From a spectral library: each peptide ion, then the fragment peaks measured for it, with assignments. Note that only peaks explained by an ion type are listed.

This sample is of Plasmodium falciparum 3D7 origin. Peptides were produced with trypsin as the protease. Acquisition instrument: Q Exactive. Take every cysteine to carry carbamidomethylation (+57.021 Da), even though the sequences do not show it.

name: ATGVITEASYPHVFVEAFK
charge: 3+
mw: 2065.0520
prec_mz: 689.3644
masses: [1073.589,212.105,301.190,235.121,740.405,155.083,976.536,329.185,145.099,294.184,173.094,839.474,1394.725,147.114,302.138,365.222,1323.687,230.116,258.148,494.267,215.141,1236.655,334.191,197.131,1523.770,709.373,580.330,593.337,481.261,159.078,187.146,270.111,389.170,207.126,237.137,288.122,447.228,270.184,1624.810,311.174,157.099,240.137,371.232,830.429,209.142]
heights: [1000,739,530,340,299,277,259,240,220,215,211,208,186,172,171,165,160,150,147,133,128,124,108,108,107,103,100,90,86,79,76,75,66,64,52,52,51,48,48,47,46,43,42,41,39]
ann: ["y9","b3-H2O","a4","int. PH","y6","b2-H2O","y8","b4","a2","y2","b2","y7","y12","y1","int. TEA","y3","y11","b3","int. TGV","y4","int. IT","y10","int. PHV","int. IT-H2O","y13","int. PHVFVE","int. PHVFV","y5","int. PHVF","int. TG","int. IT-CO","int. EAS-H2O","int. TEAS","int. PH-CO","int. HV","int. EAS","int. FVEA","int. GVI","y14","b4-H2O","int. GV","int. TGV-H2O","int. TGVI","b9","int. HV-CO"]
Estimated confidence: good

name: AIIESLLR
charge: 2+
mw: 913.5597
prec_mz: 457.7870
masses: [86.097,157.133,730.445,488.319,617.361,185.128,175.119,215.139,243.133,199.180,271.176,330.165,173.128,201.123,599.351,312.155,227.175,288.203,102.055,401.286,158.092,84.045]
heights: [1000,529,217,201,175,164,122,63,43,40,33,28,26,24,24,19,17,16,15,15,14,11]
ann: ["immonium L/I","a2","y6","y4","y5","b2","y1","int. IE-CO","int. IE","int. II-CO","y2-NH3","int. IES","int. SL-CO","int. SL","y5-H2O","int. IES-H2O","int. II","y2","immonium E","y3","y1-NH3","immonium E-H2O"]
Estimated confidence: firm

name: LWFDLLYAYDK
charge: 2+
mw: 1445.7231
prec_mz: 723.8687
masses: [272.177,159.092,300.172,120.081,496.242,425.205,659.306,262.141,136.076,376.188,1147.572,129.103,147.113,235.109,342.204,1000.503,772.389,348.193,885.475,229.119,263.104,130.087,277.156,489.273,207.114,201.124,461.277,449.184,249.161,244.130,227.176,350.135,513.200,199.181,390.240,505.269,279.099,562.267]
heights: [1000,705,663,514,492,464,425,406,395,389,361,290,264,235,217,209,194,162,151,150,147,134,128,124,118,103,99,95,93,83,83,77,74,66,61,57,40,40]
ann: ["a2","immonium W","b2","immonium F","y4","y3","y5","y2","immonium Y","int. FDL","y9","y1-H2O","y1","int. YA","int. DLL","y8","y6","int. LYA","y7","int. DL","int. FD","y1-NH3","int. LY","int. FDLL","int. YA-CO","int. DL-CO","int. LLYA","int. WFD","int. LY-CO","y2-H2O","int. LL","int. AYD","int. YAYD","int. LL-CO","int. LLY","int. DLLY","int. YD","b4"]
Estimated confidence: firm

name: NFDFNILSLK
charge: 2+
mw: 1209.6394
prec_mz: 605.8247
masses: [120.081,234.123,88.040,347.228,262.118,377.145,147.113,949.534,460.313,86.097,87.056,245.092,834.507,129.102,490.229,130.086,260.196,84.081,687.439,573.397,228.134,200.139,375.202,296.196,359.135,341.218,442.302,314.207,931.524,349.150,670.415]
heights: [1000,732,361,274,262,246,203,194,193,178,160,149,137,112,104,97,91,91,86,75,70,64,62,39,36,36,26,20,20,16,16]
ann: ["immonium F","a2","immonium D","y3","b2","b3","y1","y8","y4","immonium L/I","a1","b2-NH3","y7","y1-H2O","int. DFNI","y1-NH3","y2","immonium K-NH3","y6","y5","int. NI","int. NI-CO","int. FNI","int. ILS-H2O","b3-H2O","int. NIL","y4-H2O","int. ILS","y8-H2O","a3","y6-NH3"]
Estimated confidence: firm

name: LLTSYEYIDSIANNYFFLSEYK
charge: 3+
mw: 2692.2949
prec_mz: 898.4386
masses: [526.250,199.180,933.470,786.402,310.176,639.334,227.175,293.113,1395.656,1096.534,1324.619,380.144,870.423,852.413,421.208,298.139,1210.576,1378.630,265.118,481.193,707.360,392.156,249.160,439.218,689.349,1167.556,456.176,295.144,229.093,392.181,267.149,328.223,316.150,1307.592,277.154,362.134,217.082,186.087,311.139,425.182,229.118,543.208,201.123,300.130,983.508,397.244,406.197,215.139,1185.562,560.307,283.144]
heights: [1000,933,890,799,754,550,533,439,402,371,333,295,283,267,260,247,222,214,204,202,179,178,174,173,169,168,167,165,159,153,141,137,129,129,125,125,121,120,117,117,115,112,110,108,106,106,103,102,102,100,98]
ann: ["y4","a2","y7","y6","y2","y5","b2","int. YE","y11","y8","y10","int. SYE","b7","b7-H2O","y3-H2O","int. IDS-H2O","y9","y11-NH3","int. YE-CO","int. TSYE","b6","int. NNY","int. YI-CO","y3","b6-H2O","b10-H2O","int. YEY","int. FF","int. NN","int. YID","int. FF-CO","b3","int. IDS","y10-NH3","int. YI","int. SYE-H2O","int. SE","int. AN","int. YF","int. NYF","int. ID","int. SYEY","int. SI","int. ANN","b8","b4-H2O","int. EYI","int. LT","b10","b5-H2O","int. YF-CO"]
Estimated confidence: firm